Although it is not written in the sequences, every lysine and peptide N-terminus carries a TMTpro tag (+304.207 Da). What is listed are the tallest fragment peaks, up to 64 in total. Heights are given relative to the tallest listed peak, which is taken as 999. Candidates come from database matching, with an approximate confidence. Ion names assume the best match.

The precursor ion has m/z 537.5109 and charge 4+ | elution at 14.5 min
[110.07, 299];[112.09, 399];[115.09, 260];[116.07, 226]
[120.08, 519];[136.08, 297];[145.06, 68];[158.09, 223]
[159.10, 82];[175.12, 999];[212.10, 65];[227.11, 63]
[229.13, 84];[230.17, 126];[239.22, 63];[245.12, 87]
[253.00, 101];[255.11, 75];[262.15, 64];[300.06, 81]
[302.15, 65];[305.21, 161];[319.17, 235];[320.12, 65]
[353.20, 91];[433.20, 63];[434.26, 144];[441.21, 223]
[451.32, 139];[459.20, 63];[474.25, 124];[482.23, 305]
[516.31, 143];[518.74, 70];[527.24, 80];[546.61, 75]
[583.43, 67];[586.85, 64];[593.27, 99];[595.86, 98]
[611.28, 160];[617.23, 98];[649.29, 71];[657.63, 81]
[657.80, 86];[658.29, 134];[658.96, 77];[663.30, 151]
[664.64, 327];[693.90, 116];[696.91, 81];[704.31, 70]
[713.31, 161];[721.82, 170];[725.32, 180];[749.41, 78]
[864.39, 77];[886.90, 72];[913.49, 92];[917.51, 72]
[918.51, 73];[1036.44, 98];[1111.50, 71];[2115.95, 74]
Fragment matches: 112.09 [imm R-NH3]; 120.08 [imm F]; 136.08 [imm Y]; 145.06 [internal GS]; 158.09 [y1-NH3]; 175.12 [y1]; 245.12 [y2-NH3]; 262.15 [y2]; 302.15 [y3-NH3]; 305.21 [intact tag]; 319.17 [y3]; 320.12 [internal FGD]; 353.20 [b3²⁺]; 434.26 [b1]; 441.21 [y7²⁺]; 474.25 [b6²⁺]; 482.23 [y4]; 527.24 [y9²⁺]; 593.27 [y5-H2O]; 611.28 [y5]; 657.80 [y12²⁺]; 658.29 [y12²⁺ iso1]; 713.31 [y13-NH3²⁺]; 721.82 [y13²⁺]; 725.32 [y6]; 864.39 [y7-NH3]; 1036.44 [y9-NH3]
Best candidate: ERDQGGFGDRNEYGSR, 99%
PTMs: only the fixed ones | Formula: C82[13C]7H136N28[15N]2O32 | Calculated monoisotopic mass: 2146.0112 Da | Error: +1.5 ppm | Explained intensity: 58% | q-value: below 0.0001 | Measured neutral mass: 2146.014 Da | Order taken from the database: R2-D3, G8-D9

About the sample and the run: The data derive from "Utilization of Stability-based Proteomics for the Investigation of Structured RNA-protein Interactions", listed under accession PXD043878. The biological source of the sample is Homo sapiens. Sample details: strain: LNCaP; material: nuclear lysate. Proteins were proteolysed with trypsin. Instrument: Orbitrap Exploris 480; fragmentation: HCD.